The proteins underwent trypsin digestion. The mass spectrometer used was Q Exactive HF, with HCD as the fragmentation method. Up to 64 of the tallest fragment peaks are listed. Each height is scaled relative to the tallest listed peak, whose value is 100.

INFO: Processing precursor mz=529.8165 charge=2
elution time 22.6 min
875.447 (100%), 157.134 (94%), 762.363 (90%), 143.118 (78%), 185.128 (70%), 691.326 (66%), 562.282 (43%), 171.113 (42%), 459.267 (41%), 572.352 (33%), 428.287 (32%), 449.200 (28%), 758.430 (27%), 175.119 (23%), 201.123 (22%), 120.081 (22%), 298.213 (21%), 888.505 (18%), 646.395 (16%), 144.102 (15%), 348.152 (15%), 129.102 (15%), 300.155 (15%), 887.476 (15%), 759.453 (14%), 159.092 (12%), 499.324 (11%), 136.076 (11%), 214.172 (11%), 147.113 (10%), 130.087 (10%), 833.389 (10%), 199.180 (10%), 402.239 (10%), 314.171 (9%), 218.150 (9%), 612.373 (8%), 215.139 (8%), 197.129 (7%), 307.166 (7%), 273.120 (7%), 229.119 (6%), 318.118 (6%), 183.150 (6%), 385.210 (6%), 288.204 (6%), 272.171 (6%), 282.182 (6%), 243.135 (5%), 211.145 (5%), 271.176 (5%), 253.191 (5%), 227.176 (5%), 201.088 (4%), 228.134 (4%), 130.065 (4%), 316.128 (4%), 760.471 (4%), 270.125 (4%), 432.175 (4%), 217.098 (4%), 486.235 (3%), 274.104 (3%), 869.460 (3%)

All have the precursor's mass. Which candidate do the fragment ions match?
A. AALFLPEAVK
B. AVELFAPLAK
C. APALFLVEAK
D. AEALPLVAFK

B: AVELFAPLAK. How many b and y ions match? 2 for A, 7 for B, 2 for C and 3 for D.

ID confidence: confident
Peak assignments: 120.081 Imm-F, 129.102 y1-18, 130.087 y1-17, 143.118 a2, 147.113 y1, 171.113 b2, 201.123 y2-17, 218.150 y2, 282.182 internal APL, 300.155 b3, 428.287 y4, 499.324 y5, 646.395 y6